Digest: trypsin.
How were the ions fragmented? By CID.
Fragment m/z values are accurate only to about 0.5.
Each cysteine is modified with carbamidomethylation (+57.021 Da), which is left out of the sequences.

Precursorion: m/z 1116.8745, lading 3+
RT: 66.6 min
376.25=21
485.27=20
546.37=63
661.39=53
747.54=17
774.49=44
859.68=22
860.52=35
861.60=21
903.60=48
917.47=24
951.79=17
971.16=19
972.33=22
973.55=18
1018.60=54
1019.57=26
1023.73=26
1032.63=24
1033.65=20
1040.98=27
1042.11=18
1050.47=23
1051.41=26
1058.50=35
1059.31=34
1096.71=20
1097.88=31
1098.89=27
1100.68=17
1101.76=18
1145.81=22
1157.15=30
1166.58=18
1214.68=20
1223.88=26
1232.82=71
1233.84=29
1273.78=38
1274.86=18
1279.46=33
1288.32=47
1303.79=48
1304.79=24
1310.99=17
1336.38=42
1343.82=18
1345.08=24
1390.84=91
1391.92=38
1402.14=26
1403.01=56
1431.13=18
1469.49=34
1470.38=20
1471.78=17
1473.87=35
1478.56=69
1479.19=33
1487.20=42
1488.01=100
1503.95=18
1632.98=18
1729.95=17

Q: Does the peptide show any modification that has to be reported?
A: The answer is no.

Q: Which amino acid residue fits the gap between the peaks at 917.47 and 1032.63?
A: Between the peaks lies a gap of 115.16, matching aspartate (D), for which the residue mass is 115.03.

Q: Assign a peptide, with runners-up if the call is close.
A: NTGTQDKATDLQSIQDEISALTDEIDGISNR
How sure: 0.99
Runners-up: n/a

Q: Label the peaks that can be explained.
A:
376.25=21 y(3)
485.27=20 b(5)-NH3
546.37=63 y(5)
661.39=53 y(6)
747.54=17 ?
774.49=44 y(7)
859.68=22 ?
860.52=35 ?
861.60=21 ?
903.60=48 y(8)
917.47=24 b(9)
951.79=17 ?
971.16=19 b(18)-H2O++
972.33=22 ?
973.55=18 ?
1018.60=54 y(9)
1019.57=26 y(9) isotope
1023.73=26 b(19)++
1032.63=24 b(10)
1033.65=20 b(10) isotope
1040.98=27 ?
1042.11=18 ?
1050.47=23 ?
1051.41=26 ?
1058.50=35 ?
1059.31=34 ?
1096.71=20 ?
1097.88=31 ?
1098.89=27 ?
1100.68=17 ?
1101.76=18 ?
1145.81=22 b(11)
1157.15=30 b(22)-H2O++
1166.58=18 ?
1214.68=20 y(11)-H2O or b(23)-H2O++
1223.88=26 b(23)++
1232.82=71 y(11)
1233.84=29 y(11) isotope
1273.78=38 b(12)
1274.86=18 b(12) isotope
1279.46=33 b(24)-H2O++
1288.32=47 b(24)++
1303.79=48 y(12)
1304.79=24 y(12) isotope
1310.99=17 ?
1336.38=42 ?
1343.82=18 b(13)-NH3
1345.08=24 b(25)++
1390.84=91 y(13)
1391.92=38 y(13) isotope
1402.14=26 b(26)++
1403.01=56 ?
1431.13=18 b(27)++
1469.49=34 ?
1470.38=20 ?
1471.78=17 ?
1473.87=35 b(14)
1478.56=69 b(28)-H2O++
1479.19=33 ?
1487.20=42 b(28)++
1488.01=100 ?
1503.95=18 y(14)
1632.98=18 y(15)
1729.95=17 y(16)-H2O

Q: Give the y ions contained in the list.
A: y3, y5, y6, y7, y8, y9, y11, y12, y13, y14 and y15.

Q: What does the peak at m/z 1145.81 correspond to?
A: m/z 1145.81 is assigned as b(11), that is, the first 11 residues (NTGTQDKATDL), charge 1+.

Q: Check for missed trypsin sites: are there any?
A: Missed cleavages: 1; C-terminal to K7.

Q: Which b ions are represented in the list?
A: b9, b10, b11, b12, b14, b19, b23, b24, b25, b26, b27 and b28.